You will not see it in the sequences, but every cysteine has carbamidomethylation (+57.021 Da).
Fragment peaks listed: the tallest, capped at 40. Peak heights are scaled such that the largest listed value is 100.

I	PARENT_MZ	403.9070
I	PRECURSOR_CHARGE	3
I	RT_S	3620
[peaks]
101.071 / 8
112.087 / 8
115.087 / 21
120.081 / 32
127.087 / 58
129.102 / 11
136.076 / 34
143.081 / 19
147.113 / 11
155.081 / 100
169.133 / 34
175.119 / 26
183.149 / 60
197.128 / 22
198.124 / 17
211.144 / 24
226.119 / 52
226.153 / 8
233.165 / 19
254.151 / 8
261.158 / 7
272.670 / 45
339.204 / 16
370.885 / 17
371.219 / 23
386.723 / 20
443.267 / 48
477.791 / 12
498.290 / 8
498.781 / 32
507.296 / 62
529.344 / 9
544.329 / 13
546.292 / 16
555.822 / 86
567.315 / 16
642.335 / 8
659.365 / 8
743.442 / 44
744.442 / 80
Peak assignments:
- 555.822: y9(2+)
- 507.296: y8(2+)
- 443.267: y7(2+)
- 272.670: y4(2+)
- 169.133: a2
- 498.781: y8-17(2+)
- 175.119: y1
- 371.219: y9(3+) isotope
- 197.128: b2
- 386.723: y6(2+)
- 370.885: y9(3+)
- 567.315: int(PQLLD)
- 339.204: int(PQL)
- 544.329: y4
- 498.290: y8-18(2+)
- 112.087: Imm-R-17
- 101.071: Imm-Q
- 642.335: y5-17
- 659.365: y5
Ranking: {"VPQLLDVNRR": 0.50, "VPQLIDVNRR": 0.50}
I/L variants: identical fragment masses.

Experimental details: Digested with trypsin. Setup: Orbitrap Exploris 480, HCD.